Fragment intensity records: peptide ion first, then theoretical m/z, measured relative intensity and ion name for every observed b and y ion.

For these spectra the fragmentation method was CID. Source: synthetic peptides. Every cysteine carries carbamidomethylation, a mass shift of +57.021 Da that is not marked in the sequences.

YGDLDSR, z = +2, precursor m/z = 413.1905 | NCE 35
{605.289, 100} = y5
{262.151, 87} = y2
{662.310, 77} = y6
{377.178, 58} = y3
{336.119, 52} = b3
{564.230, 47} = b5
{490.262, 46} = y4
{221.092, 44} = b2
{449.203, 12} = b4
{175.119, 3} = y1
{245.635, 1} = y4(2+)
{651.262, 1} = b6

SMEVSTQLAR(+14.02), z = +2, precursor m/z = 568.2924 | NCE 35
{689.394, 100} = y6
{447.191, 49} = b4
{788.462, 48} = y7
{917.505, 43} = y8
{348.122, 36} = b3
{602.362, 28} = y5
{459.256, 23} = y8(2+)
{219.080, 20} = b2
{373.256, 20} = y3
{260.172, 19} = y2
{501.314, 18} = y4
{876.413, 15} = b8
{947.450, 15} = b9
{534.223, 14} = b5
{189.135, 10} = y1
{763.329, 8} = b7
{635.271, 4} = b6
{345.201, 2} = y6(2+)
{524.776, 2} = y9(2+)
{301.685, 1} = y5(2+)

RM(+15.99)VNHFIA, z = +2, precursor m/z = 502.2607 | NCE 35
{401.195, 100} = b6(2+)
{457.737, 87} = b7(2+)
{327.661, 22} = b5(2+)
{654.314, 17} = b5
{801.382, 5} = b6
{203.139, 2} = y2
{517.255, 2} = b4
{350.207, 1} = y3

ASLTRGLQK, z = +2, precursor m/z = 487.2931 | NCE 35
{827.473, 100} = b8
{699.415, 52} = b7
{451.775, 47} = y8(2+)
{408.259, 40} = y7(2+)
{702.426, 28} = y6
{445.277, 13} = y4
{815.510, 13} = y7
{529.309, 11} = b5
{147.113, 10} = y1
{601.378, 9} = y5
{351.716, 8} = y6(2+)
{388.255, 8} = y3
{586.331, 8} = b6
{275.171, 5} = y2
{373.208, 5} = b4
{414.240, 5} = b8(2+)
{350.211, 3} = b7(2+)
{159.076, 2} = b2
{272.160, 2} = b3
{301.193, 2} = y5(2+)
{902.542, 2} = y8

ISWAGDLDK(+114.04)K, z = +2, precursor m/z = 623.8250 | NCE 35
{523.767, 100} = y8(2+)
{789.410, 85} = y6
{860.447, 46} = y7
{389.251, 40} = y2
{567.283, 38} = y9(2+)
{858.399, 18} = b8
{504.278, 16} = y3
{515.261, 16} = b5
{458.240, 15} = b4
{732.389, 13} = y5
{1046.526, 13} = y8
{617.362, 11} = y4
{387.203, 8} = b3
{1100.537, 8} = b9
{201.123, 4} = b2
{430.727, 4} = y7(2+)
{743.372, 4} = b7
{1133.559, 4} = y9
{395.209, 2} = y6(2+)
{550.772, 2} = b9(2+)
{630.288, 2} = b6

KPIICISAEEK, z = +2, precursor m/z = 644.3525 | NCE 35
{580.305, 100} = y10(2+)
{1159.603, 86} = y10
{949.466, 80} = y8
{1012.550, 72} = b9
{836.382, 57} = y7
{1062.550, 48} = y9
{1141.592, 32} = b10
{276.155, 31} = y2
{452.323, 24} = b4
{563.267, 20} = y5
{339.239, 18} = b3
{676.351, 14} = y6
{725.438, 13} = b6
{612.354, 12} = b5
{226.155, 11} = b2
{883.507, 10} = b8
{812.470, 8} = b7
{476.235, 7} = y4
{405.198, 5} = y3
{571.300, 3} = b10(2+)
{418.695, 1} = y7(2+)
{442.257, 1} = b8(2+)
{506.778, 1} = b9(2+)

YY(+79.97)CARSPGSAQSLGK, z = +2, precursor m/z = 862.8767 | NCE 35
{844.452, 100} = y9
{794.269, 19} = b5
{931.484, 16} = y10
{1321.503, 14} = b11
{659.830, 12} = y13(2+)
{690.378, 9} = y7
{781.345, 8} = y14(2+)
{881.301, 8} = b6
{404.250, 7} = y4
{747.400, 7} = y8
{603.346, 6} = y6
{1035.375, 5} = b8
{1578.641, 5} = b14
{661.255, 4} = b11(2+)
{704.771, 4} = b12(2+)
{1087.585, 4} = y11
{1158.623, 4} = y12
{317.218, 3} = y3
{567.131, 3} = b3
{761.313, 3} = b13(2+)
{789.824, 3} = b14(2+)
{978.354, 3} = b7
{1193.445, 3} = b10
{1318.653, 3} = y13
{407.100, 2} = b2
{544.296, 2} = y11(2+)
{561.707, 2} = b9(2+)
{597.226, 2} = b10(2+)
{638.168, 2} = b4
{1122.407, 2} = b9
{1408.535, 2} = b12
{1561.683, 2} = y14
{532.309, 1} = y5
{579.815, 1} = y12(2+)
{1521.619, 1} = b13

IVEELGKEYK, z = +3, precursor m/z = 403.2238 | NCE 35
{498.256, 100} = y8(2+)
{547.790, 59} = y9(2+)
{213.160, 9} = b2
{310.176, 8} = y2
{449.748, 4} = b8(2+)
{369.213, 3} = y6(2+)
{433.735, 2} = y7(2+)

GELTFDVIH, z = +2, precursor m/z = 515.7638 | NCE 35
{731.372, 100} = y6
{630.325, 76} = y5
{422.732, 67} = y7(2+)
{844.456, 53} = y7
{401.203, 41} = b4
{483.256, 34} = y4
{300.155, 29} = b3
{187.071, 23} = b2
{548.271, 10} = b5
{368.229, 7} = y3
{663.298, 5} = b6
{269.161, 4} = y2
{762.367, 4} = b7
{875.451, 4} = b8
{156.077, 2} = y1

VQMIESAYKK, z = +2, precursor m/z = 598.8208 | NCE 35
{969.507, 100} = y8
{838.467, 35} = y7
{725.383, 28} = y6
{228.134, 25} = b2
{549.287, 18} = y9(2+)
{485.257, 13} = y8(2+)
{359.175, 12} = b3
{438.271, 4} = y3
{922.434, 4} = b8
{275.208, 3} = y2
{472.259, 3} = b4
{509.308, 3} = y4
{759.371, 2} = b7
{1050.529, 2} = b9
{1097.566, 1} = y9

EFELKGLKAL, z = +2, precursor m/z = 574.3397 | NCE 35
{508.792, 100} = b9(2+)
{501.340, 73} = y5
{509.818, 51} = y9(2+)
{629.434, 46} = y6
{742.519, 42} = y7
{871.561, 35} = y8
{945.540, 34} = b8
{817.445, 29} = b7
{203.139, 28} = y2
{331.234, 21} = y3
{371.763, 19} = y7(2+)
{406.161, 19} = b3
{473.274, 16} = b8(2+)
{277.118, 12} = b2
{436.284, 11} = y8(2+)
{519.245, 9} = b4
{444.318, 8} = y4
{352.684, 5} = b6(2+)
{1016.578, 5} = b9
{647.340, 4} = b5
{704.361, 4} = b6
{409.226, 2} = b7(2+)

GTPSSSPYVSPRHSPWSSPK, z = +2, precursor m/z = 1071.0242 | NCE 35
{991.990, 100} = y18(2+)
{1265.639, 46} = y11
{812.915, 33} = y14(2+)
{1178.607, 25} = y10
{701.362, 24} = y6
{949.445, 21} = b18(2+)
{856.431, 17} = y15(2+)
{1440.687, 14} = b14
{1364.707, 13} = y12
{1624.823, 13} = y14
{925.453, 10} = y8
{788.394, 9} = y7
{899.947, 9} = y16(2+)
{997.971, 8} = b19(2+)
{1353.655, 7} = b13
{876.410, 6} = b9
{862.413, 5} = b16(2+)
{905.929, 5} = b17(2+)
{1216.596, 5} = b12
{682.857, 4} = y12(2+)
{943.463, 4} = y17(2+)
{1527.770, 4} = y13
{1723.819, 4} = b16
{418.230, 3} = y4
{604.309, 3} = y5
{963.442, 3} = b10
{1897.883, 3} = b18
{331.198, 2} = y3
{517.225, 2} = b6
{764.389, 2} = y13(2+)
{1081.554, 2} = y9
{1711.855, 2} = y15
{1810.851, 2} = b17
{614.278, 1} = b7
{1798.887, 1} = y16

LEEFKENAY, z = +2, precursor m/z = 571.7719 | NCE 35
{900.410, 100} = y7
{961.463, 51} = b8
{243.134, 47} = b2
{771.367, 31} = y6
{481.235, 20} = b8(2+)
{182.081, 18} = y1
{372.177, 15} = b3
{624.299, 15} = y5
{519.245, 13} = b4
{890.425, 9} = b7
{253.118, 6} = y2
{1029.452, 5} = y8
{515.230, 4} = y8(2+)
{496.204, 3} = y4
{647.340, 3} = b5
{776.383, 3} = b6
{367.161, 2} = y3
{445.716, 2} = b7(2+)
{450.709, 2} = y7(2+)

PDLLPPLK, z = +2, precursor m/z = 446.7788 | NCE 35
{454.302, 100} = y4
{326.171, 81} = b3
{680.471, 66} = y6
{213.087, 50} = b2
{567.386, 42} = y5
{795.497, 36} = y7
{439.255, 22} = b4
{746.445, 14} = b7
{357.250, 13} = y3
{536.308, 8} = b5
{147.113, 7} = y1
{398.252, 5} = y7(2+)
{227.655, 3} = y4(2+)
{260.197, 3} = y2
{633.361, 1} = b6